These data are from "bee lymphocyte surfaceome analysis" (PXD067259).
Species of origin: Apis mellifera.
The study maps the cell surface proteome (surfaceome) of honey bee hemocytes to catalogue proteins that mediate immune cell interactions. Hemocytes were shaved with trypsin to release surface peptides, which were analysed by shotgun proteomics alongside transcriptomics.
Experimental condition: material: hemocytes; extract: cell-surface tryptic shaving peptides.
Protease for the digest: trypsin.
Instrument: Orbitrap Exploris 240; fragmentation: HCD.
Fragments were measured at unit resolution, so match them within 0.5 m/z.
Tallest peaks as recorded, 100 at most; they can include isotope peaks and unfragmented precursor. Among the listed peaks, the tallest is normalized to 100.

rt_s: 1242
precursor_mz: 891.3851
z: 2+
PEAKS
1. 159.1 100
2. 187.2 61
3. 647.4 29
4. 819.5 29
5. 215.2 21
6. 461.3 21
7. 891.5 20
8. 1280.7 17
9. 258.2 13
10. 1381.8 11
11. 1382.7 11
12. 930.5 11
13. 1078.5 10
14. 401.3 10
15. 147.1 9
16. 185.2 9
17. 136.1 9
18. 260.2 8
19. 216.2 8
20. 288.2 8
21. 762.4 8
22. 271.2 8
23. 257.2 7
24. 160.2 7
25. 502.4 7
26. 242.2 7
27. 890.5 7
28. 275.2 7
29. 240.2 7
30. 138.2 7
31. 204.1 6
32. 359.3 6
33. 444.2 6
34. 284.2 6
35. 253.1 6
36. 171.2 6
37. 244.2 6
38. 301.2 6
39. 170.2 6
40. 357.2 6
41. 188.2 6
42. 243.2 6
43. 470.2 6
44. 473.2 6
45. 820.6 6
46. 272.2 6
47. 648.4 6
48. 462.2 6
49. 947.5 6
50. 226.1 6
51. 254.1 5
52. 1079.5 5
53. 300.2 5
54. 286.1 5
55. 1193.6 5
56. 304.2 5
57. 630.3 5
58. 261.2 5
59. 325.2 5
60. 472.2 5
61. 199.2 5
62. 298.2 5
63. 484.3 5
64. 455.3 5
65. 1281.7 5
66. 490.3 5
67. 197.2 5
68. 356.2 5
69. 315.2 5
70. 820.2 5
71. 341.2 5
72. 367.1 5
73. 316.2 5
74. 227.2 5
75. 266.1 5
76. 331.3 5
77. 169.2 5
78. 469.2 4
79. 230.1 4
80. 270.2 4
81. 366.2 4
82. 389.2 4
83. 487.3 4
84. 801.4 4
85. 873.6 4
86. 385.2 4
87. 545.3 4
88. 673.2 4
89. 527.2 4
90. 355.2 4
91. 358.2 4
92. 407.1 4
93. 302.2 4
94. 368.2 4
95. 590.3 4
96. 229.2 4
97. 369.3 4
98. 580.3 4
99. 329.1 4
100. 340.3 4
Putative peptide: TLWTSDMQGDGEGEQK
Match confidence: very high, 99%
PTMs: none
Matched intensity: 52%
Backbone bonds with an ion: 13 of 15
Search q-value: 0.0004
Source protein: 14-3-3 protein epsilon (408951, A0A7M7GMY7)
Location: 229-244
Measured neutral mass: 1780.756 Da
Peptide ends: one end was not made by the enzyme
Peaks accounted for: [(147.1, "y1"), (159.1, "immonium W"), (187.2, "a2"), (197.2, "b2-H2O"), (215.2, "b2"), (257.2, "y2-H2O"), (258.2, "y2-NH3"), (275.2, "y2"), (401.3, "b3"), (461.3, "y4"), (462.2, "y4 M+1"), (484.3, "b4-H2O"), (502.4, "b4"), (590.3, "y5"), (647.4, "y6"), (648.4, "y6 M+1"), (762.4, "y7"), (801.4, "y8-H2O"), (819.5, "y8"), (930.5, "y9-NH3"), (947.5, "y9"), (1078.5, "y10"), (1079.5, "y10 M+1"), (1193.6, "y11"), (1280.7, "y12"), (1281.7, "y12 M+1"), (1381.8, "y13"), (1382.7, "y13 M+1")]